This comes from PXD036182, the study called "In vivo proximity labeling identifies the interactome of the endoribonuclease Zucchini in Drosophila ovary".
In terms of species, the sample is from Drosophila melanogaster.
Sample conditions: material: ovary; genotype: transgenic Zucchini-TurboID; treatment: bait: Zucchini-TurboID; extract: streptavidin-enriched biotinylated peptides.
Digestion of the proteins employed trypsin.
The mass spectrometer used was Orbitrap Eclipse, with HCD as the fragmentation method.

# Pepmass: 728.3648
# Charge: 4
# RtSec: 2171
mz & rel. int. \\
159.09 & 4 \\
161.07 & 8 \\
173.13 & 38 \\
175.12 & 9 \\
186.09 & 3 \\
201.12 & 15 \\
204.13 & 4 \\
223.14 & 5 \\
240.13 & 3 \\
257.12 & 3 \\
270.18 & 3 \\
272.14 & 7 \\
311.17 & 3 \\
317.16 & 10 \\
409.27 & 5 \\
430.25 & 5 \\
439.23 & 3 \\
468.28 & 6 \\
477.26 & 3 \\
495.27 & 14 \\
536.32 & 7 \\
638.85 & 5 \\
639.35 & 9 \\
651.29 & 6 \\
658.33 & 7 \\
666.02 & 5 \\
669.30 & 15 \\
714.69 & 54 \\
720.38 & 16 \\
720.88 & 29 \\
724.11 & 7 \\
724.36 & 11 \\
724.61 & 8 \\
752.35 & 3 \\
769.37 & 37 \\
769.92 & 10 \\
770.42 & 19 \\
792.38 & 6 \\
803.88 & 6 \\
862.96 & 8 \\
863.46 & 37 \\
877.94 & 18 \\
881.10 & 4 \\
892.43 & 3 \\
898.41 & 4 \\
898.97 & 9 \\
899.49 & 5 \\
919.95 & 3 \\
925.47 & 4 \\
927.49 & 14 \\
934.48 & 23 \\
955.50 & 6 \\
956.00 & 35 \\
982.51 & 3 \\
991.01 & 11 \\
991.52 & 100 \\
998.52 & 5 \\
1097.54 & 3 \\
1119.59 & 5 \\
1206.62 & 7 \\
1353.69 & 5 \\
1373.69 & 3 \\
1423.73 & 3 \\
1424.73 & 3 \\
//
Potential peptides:
  NRVFHDFRQGLC(+57.02)RNLVC(+57.02)SDLFTR (low, 60%)
Precursor neutral mass: 2909.430 Da
Labelled peaks: y1+ 175.12 | y4+ 536.32 | y7+ 898.41 | y15++ 919.95 | y17+++ 714.69 | b6+ 769.37 | b19+++ 792.38 | b6-NH3+ 752.35 | b14-NH3++ 892.43 | precursor-NH3++++ 724.11 | precursor-NH3++++ iso1 724.36 | precursor-NH3++++ iso2 724.61